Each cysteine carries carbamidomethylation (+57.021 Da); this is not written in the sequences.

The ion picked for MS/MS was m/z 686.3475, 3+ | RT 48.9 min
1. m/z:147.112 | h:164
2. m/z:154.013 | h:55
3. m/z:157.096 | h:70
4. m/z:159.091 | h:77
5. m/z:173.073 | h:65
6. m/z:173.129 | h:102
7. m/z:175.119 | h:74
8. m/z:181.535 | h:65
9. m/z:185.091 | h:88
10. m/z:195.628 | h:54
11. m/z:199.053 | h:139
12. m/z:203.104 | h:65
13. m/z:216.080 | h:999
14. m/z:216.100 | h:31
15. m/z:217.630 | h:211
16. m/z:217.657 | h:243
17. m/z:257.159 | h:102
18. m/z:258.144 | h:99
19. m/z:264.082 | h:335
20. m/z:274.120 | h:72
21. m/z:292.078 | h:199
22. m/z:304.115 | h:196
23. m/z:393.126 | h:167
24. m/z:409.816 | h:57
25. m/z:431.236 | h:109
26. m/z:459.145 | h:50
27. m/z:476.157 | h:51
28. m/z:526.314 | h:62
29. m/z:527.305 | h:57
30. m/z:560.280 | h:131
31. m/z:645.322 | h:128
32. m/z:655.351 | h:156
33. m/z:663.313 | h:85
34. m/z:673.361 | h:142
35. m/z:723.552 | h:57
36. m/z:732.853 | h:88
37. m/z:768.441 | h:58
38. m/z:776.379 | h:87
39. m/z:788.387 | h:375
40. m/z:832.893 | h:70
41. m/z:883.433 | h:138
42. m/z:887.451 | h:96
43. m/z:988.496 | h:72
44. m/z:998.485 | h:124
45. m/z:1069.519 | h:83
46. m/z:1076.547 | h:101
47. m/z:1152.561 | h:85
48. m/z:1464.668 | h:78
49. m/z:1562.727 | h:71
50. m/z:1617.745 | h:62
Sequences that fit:
1) RLQQELDDATVDLEQQR - 99%
Modifications: none | Mass error: +1.0 ppm | Intensity explained: 25% | Bond coverage: 11 of 16 | Protein: Myosin heavy chain 14 (MYH14, A0AAA9S4Q7) | Organism: Bos taurus | Neutral mass: 2056.021 Da | Residues whose order the peaks leave open: R1-Q4
Ion assignments: 175.119: y1 | 431.236: y3 | 526.314: b4 | 560.280: y4 | 655.351: b5 | 673.361: y5 | 768.441: b6 | 788.387: y6 | 887.451: y7 | 988.496: y8 | 998.485: b8 | 1069.519: b9 | 1152.561: b10-H2O

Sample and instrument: Species sampled: Bos taurus. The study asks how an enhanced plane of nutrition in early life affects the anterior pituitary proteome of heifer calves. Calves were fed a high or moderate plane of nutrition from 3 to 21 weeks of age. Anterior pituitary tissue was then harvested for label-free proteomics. Sample details: material: anterior pituitary; time: 21 weeks of age. The digestion used trypsin. Acquired on Q Exactive HF with HCD.